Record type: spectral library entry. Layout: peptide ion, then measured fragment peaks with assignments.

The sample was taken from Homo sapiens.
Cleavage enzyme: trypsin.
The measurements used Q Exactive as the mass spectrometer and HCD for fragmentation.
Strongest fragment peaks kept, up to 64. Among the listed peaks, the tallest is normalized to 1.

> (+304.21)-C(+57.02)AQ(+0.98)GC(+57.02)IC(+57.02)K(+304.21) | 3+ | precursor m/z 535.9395
101.071 <0.21>
110.072 <0.20>
116.017 <0.12>
136.076 <0.07>
155.081 <0.16>
169.061 <0.19>
175.119 <0.20>
186.087 <0.09>
194.647 <0.07>
207.643 <0.07>
212.103 <0.16>
218.059 <0.11>
226.154 <0.12>
227.066 <0.06>
229.129 <0.06>
230.077 <0.06>
230.170 <0.14>
233.180 <0.07>
238.082 <0.07>
246.126 <0.13>
246.156 <0.13>
254.150 <0.13>
269.137 <0.06>
283.176 <0.14>
298.139 <0.10>
299.685 <0.21>
305.214 <0.38> "intact tag"
306.179 <0.10> "y2^2+"
311.171 <0.06>
333.166 <0.08>
348.211 <0.06>
359.240 <0.10>
361.676 <0.06>
362.725 <0.09> "y3^2+"
374.236 <0.06>
376.722 <0.65>
388.288 <0.08>
408.260 <0.10>
412.259 <0.44>
414.279 <0.14>
426.256 <0.12>
436.255 <0.36>
438.235 <0.10>
442.273 <0.47>
446.272 <0.34>
451.320 <0.69> "y1"
466.229 <0.69>
509.270 <0.15>
517.309 <0.25>
541.342 <0.20>
554.292 <0.36>
598.363 <0.28>
611.350 <1.00> "y2"
631.352 <0.21>
637.330 <0.12> "a3"
665.325 <0.44> "b3"
722.346 <0.43> "b4"
724.434 <0.18> "y3"
729.352 <0.11>
746.379 <0.20>
752.437 <0.06>
791.367 <0.31>
854.382 <0.26> "a5"
882.377 <0.20> "b5"
Confidence: 95%

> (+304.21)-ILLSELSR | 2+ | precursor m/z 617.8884
102.055 <0.17> "imm(E)"
110.072 <0.09>
112.087 <0.15> "imm(R-NH3)"
115.087 <0.06>
116.071 <0.06>
120.081 <0.15>
158.092 <0.19> "y1-NH3"
169.134 <0.06>
175.119 <0.70> "y1"
183.113 <0.05>
183.149 <0.04>
199.180 <0.05>
201.123 <0.08>
217.082 <0.11>
227.175 <0.09>
229.167 <0.05>
230.171 <0.15>
232.177 <0.05>
233.180 <0.08>
245.124 <0.22> "y2-NH3"
257.163 <0.05>
262.151 <0.12> "y2"
305.214 <0.20> "intact tag"
312.155 <0.07> "internal LSE-H2O"
321.209 <0.04>
330.165 <0.10> "internal LSE"
342.251 <0.05>
349.269 <0.05>
358.208 <0.09> "y3-NH3"
375.235 <0.39> "y3"
390.303 <0.18> "a1"
418.298 <0.42> "b1"
425.239 <0.07>
443.249 <0.07> "internal LLSE"
451.320 <0.16>
504.277 <0.04> "y4"
531.383 <0.35> "b2"
564.404 <0.04>
591.308 <0.13> "y5"
644.466 <0.20> "b3"
704.392 <0.13> "y6"
713.489 <0.09> "b4-H2O"
731.497 <0.12> "b4"
817.477 <0.24> "y7"
832.546 <0.06> "a5"
842.531 <0.06> "b5-H2O"
860.541 <0.22> "b5"
930.559 <0.06>
1002.598 <0.06>
1003.599 <0.06>
1005.606 <0.11>
1055.620 <0.05>
1056.612 <0.17>
1060.629 <0.11>
1061.630 <0.16>
1062.630 <0.16>
1073.632 <0.79>
1074.634 <1.00>
1077.644 <0.52>
1078.646 <0.71>
1079.650 <0.97>
1102.628 <0.05>
1104.635 <0.05>
1108.651 <0.07>
Confidence: 99%

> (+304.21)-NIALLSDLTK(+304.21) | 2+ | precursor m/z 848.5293
110.072 <0.07>
120.081 <0.07>
136.076 <0.17>
161.766 <0.06>
169.097 <0.07>
171.113 <0.06>
181.097 <0.19>
199.108 <0.10>
226.119 <0.07>
230.170 <0.52>
232.177 <0.10>
233.180 <0.19>
258.179 <0.06>
280.166 <0.06>
305.214 <0.37> "intact tag"
375.728 <0.11>
384.731 <0.08>
388.288 <0.13>
390.303 <0.10>
391.262 <0.11> "a1"
410.204 <0.08>
418.255 <0.06>
418.299 <0.66>
419.258 <0.91> "b1"
420.244 <0.09>
422.203 <0.05>
440.215 <0.11>
451.320 <0.83> "y1"
504.347 <0.34> "a2"
532.342 <0.62> "b2"
550.389 <0.26>
552.368 <0.37> "y2"
575.383 <0.08> "a3"
602.377 <0.07>
603.379 <1.00> "b3"
663.474 <0.07>
665.452 <0.46> "y3"
688.468 <0.14> "a4"
716.463 <0.79> "b4"
764.518 <0.07>
768.455 <0.10>
780.479 <0.15> "y4"
786.468 <0.07>
801.549 <0.06> "a5"
829.548 <0.38> "b5"
839.502 <0.06>
857.505 <0.37>
867.511 <0.39> "y5"
916.582 <0.11> "b6"
980.597 <0.25> "y6"
1031.606 <0.41> "b7"
1090.679 <0.13>
1093.675 <0.11> "y7"
1144.686 <0.13> "b8"
1164.719 <0.20> "y8"
1245.740 <0.10> "b9"
1277.791 <0.06> "y9"
1466.881 <0.06>
1534.919 <0.09>
1535.919 <0.19>
1537.922 <0.12>
1538.924 <0.16>
1539.929 <0.17>
1540.932 <0.23>
Confidence: 99%

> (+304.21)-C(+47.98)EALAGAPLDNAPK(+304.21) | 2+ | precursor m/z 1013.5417
110.072 <0.04>
120.081 <0.02>
136.062 <0.02>
136.076 <0.02>
138.055 <0.02>
152.057 <0.02>
156.077 <0.03>
175.119 <0.02>
183.149 <0.02> "internal PL-CO"
204.087 <0.01>
211.144 <0.02> "internal PL"
226.119 <0.01> "internal GAP"
230.170 <0.05>
232.177 <0.01>
233.181 <0.02>
235.119 <0.02>
253.130 <0.02>
304.212 <0.01>
305.214 <0.19> "intact tag"
319.211 <0.01>
326.171 <0.03> "internal PLD"
347.254 <0.05>
348.257 <0.79>
374.236 <0.12>
388.288 <0.04>
440.214 <0.03> "internal PLDN"
451.321 <0.11> "y1"
455.206 <0.01>
456.209 <0.21> "b1"
468.277 <0.01>
475.284 <0.05>
483.255 <0.02>
493.242 <0.01>
502.275 <0.05>
503.279 <0.76>
511.252 <0.05> "internal PLDNA"
547.371 <0.05>
548.373 <0.80> "y2"
557.256 <0.10> "a2"
574.316 <0.03>
584.248 <0.06>
585.252 <1.00> "b2"
610.284 <0.03>
619.410 <0.12> "y3"
638.278 <0.03> "b3-H2O"
654.343 <0.02>
655.287 <0.03>
656.289 <0.49> "b3"
687.399 <0.02>
716.426 <0.02> "y4-NH3"
733.453 <0.10> "y4"
758.437 <0.01>
767.426 <0.02>
769.374 <0.05> "b4"
840.408 <0.02> "b5"
848.480 <0.05> "y5"
972.537 <0.02>
1041.598 <0.02> "y7-NH3"
1057.612 <0.01>
1058.617 <0.17> "y7"
1112.540 <0.02>
1129.663 <0.02> "y8"
1186.673 <0.04> "y9"
1257.714 <0.04> "y10"
Confidence: 90%

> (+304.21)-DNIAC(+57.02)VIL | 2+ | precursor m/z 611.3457
110.072 <0.02>
114.103 <0.05>
115.087 <0.02>
116.017 <0.03>
120.081 <0.06>
136.076 <0.02>
141.066 <0.04>
141.102 <0.01>
156.113 <0.02>
169.097 <0.01>
177.102 <0.02>
183.113 <0.02>
185.165 <0.07> "internal VI-CO"
199.180 <0.01>
213.160 <0.02> "internal VI"
215.084 <0.01>
227.186 <0.03>
230.170 <0.04>
232.075 <0.03> "internal AC(+57.02)"
232.111 <0.11> "internal C(+57.02)V-CO"
245.186 <0.10> "y2"
254.150 <0.02>
260.106 <0.04> "internal C(+57.02)V"
267.645 <0.01>
290.186 <0.01>
292.671 <0.02>
301.676 <0.03>
305.214 <0.04> "intact tag"
309.191 <0.02>
310.190 <0.07>
321.208 <0.02>
322.240 <0.02>
324.187 <0.08>
339.200 <0.02>
359.706 <0.04>
366.062 <0.07>
367.065 <0.10>
368.055 <0.07>
385.703 <0.05>
394.217 <0.02>
420.241 <0.17> "b1"
451.320 <0.06>
506.289 <0.05> "a2"
533.281 <0.04>
534.284 <1.00> "b2"
564.404 <0.01>
592.326 <0.01>
619.373 <0.20> "a3"
646.366 <0.03>
647.368 <0.58> "b3"
690.411 <0.06> "a4"
717.403 <0.03>
718.405 <0.64> "b4"
735.431 <0.03>
770.402 <0.01>
786.423 <0.03>
787.426 <0.59>
850.441 <0.18> "a5"
861.409 <0.02> "b5-NH3"
877.433 <0.02>
878.435 <0.37> "b5"
886.495 <0.04>
949.510 <0.03> "a6"
977.503 <0.04> "b6"
Confidence: 98%